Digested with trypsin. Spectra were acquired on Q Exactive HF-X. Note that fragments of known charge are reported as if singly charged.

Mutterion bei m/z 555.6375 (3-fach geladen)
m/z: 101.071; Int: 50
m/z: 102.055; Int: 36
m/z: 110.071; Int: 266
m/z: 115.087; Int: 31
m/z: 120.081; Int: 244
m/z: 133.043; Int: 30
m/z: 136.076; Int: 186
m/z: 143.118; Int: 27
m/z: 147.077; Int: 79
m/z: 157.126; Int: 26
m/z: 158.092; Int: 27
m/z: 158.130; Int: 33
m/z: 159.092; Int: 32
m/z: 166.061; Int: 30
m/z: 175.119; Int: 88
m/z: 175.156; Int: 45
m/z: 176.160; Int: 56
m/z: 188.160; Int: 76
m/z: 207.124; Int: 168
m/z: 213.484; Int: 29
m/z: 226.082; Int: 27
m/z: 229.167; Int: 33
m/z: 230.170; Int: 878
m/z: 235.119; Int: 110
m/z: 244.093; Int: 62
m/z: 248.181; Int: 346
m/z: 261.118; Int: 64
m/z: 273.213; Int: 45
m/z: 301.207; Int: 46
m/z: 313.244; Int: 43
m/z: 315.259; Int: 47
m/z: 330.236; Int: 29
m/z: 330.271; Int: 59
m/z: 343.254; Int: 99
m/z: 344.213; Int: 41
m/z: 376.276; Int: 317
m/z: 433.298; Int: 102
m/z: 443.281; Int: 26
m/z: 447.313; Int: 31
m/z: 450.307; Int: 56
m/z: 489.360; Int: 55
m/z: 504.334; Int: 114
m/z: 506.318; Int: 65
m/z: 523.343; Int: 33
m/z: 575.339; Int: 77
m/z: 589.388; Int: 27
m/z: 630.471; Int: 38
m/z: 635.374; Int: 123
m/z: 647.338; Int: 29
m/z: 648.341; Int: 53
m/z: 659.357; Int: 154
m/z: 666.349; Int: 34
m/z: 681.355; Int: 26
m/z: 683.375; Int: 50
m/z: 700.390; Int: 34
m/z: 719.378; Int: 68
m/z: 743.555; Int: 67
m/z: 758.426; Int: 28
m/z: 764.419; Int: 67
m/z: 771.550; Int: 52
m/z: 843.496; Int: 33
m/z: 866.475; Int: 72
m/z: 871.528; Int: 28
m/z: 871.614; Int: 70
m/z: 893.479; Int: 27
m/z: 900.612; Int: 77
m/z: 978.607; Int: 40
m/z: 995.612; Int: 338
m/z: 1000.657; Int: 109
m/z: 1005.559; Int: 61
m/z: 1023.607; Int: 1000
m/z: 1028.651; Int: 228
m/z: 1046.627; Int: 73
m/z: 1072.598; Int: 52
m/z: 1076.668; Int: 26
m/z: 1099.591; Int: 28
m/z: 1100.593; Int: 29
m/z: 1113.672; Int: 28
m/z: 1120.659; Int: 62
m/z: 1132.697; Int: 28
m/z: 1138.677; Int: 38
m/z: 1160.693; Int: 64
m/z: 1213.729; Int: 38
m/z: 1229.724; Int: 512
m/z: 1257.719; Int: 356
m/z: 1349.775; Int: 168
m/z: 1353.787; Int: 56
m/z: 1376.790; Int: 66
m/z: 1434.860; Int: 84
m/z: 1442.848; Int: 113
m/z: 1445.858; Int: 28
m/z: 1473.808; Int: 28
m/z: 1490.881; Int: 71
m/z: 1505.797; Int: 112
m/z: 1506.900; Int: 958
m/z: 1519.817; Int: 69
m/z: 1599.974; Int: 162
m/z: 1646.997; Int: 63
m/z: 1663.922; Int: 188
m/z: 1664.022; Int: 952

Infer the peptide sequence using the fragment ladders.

Since the precursor at m/z 555.6375 has charge 3+, its neutral mass is 1663.891 Da.

Stepping through the b ions from the N-terminus, beginning from a proton (1.007):
b1 343.254: +342.247 = L/I with the terminal +229.16
b2 506.318: +163.064 = Y
b3 666.349: +160.031 = C(+57.02)
b4 1023.607: +357.258 = K(+229.16)
b5 1120.659: +97.052 = P
b6 1257.719: +137.060 = H
Last b ion to MH+ minus water: 389.17 = residues left unassigned

Reading, N- to C-terminus: (+229.16)-LYC(+57.02)K(+229.16)PH<gap 389.17> (unresolved stretches are given as masses). L = Leu or Ile.

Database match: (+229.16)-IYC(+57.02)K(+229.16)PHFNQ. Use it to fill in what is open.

Gap 389.17 -> FNQ (389.170)
Its calculated mass is 1663.891 Da, and the precursor gives 1663.891.

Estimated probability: 0.99
Marked peaks: 1023.607: b4, 230.170: intact tag, 1229.724: a6, 1257.719: b6, 995.612: a4, 110.071: immonium H, 120.081: immonium F, 136.076: immonium Y, 343.254: b1, 147.077: y1, 506.318: b2, 261.118: y2, 244.093: y2-NH3, 1120.659: b5, 648.341: b3-H2O, 101.071: immonium Q, 315.259: a1, 666.349: b3, 133.043: immonium C(cam), 681.355: internal YC(+57.02)K(+229.16)